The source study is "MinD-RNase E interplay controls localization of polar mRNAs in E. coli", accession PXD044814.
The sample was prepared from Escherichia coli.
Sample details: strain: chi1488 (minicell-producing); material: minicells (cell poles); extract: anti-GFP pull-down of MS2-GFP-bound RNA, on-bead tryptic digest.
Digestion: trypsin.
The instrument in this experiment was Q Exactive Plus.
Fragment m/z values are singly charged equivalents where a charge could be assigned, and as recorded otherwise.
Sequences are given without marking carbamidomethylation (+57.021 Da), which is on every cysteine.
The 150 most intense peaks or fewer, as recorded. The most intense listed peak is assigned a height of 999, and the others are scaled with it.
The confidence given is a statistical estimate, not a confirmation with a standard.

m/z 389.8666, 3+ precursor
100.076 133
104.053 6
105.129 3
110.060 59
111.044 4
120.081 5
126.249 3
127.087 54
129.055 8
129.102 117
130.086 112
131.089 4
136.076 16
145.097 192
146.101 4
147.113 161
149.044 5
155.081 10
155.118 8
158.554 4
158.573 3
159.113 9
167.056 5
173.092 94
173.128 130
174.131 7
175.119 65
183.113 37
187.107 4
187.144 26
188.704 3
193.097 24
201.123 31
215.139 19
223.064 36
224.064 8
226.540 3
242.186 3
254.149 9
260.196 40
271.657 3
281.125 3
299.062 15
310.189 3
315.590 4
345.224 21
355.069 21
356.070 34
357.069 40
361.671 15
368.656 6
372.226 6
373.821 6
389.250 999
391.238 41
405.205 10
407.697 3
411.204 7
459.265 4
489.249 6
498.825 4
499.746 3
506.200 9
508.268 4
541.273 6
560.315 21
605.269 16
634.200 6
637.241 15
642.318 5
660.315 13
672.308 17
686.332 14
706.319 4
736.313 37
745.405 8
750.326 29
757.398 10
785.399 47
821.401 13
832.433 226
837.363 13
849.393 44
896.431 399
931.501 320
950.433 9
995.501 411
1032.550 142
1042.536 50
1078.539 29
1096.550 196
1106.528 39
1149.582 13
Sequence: ATVSM[Oxidation]RDMLK
ID confidence: 60%
Competing matches: ATVSMRDM[Oxidation]LK (prob. 40%)
The fragments leave the site open.
Protein match: Small ribosomal subunit protein uS2 (rpsB, P0A7V2)
Neutral mass: 1166.578 Da
What each peak is (top candidate): 147.113 = y1 +K, 260.196 = y2 +L, 405.205 = y6^2+, 896.431 = y7 +S, 995.501 = y8 +V, 1096.550 = y9 +T, 173.092 = b2 +AT, 129.102 = y1-H2O, 130.086 = y1-NH3, 242.186 = y2-H2O, 745.405 = y6-CH4SO, 832.433 = y7-CH4SO, 931.501 = y8-CH4SO, 489.249 = y8-H2O^2+, 1032.550 = y9-CH4SO, 1078.539 = y9-H2O, 155.081 = b2-H2O, 254.149 = b3-H2O, 145.097 = a2, 159.113 = int(VS-CO), 173.128 = int(TV-CO), 183.113 = int(TV-H2O), 187.107 = int(VS), 201.123 = int(TV), 506.200 = int(SM[Oxidation]RD), 104.053 = imm(M), 131.089 = y1-NH3 M+1, 146.101 = a2 M+1, 174.131 = int(TV-CO) M+1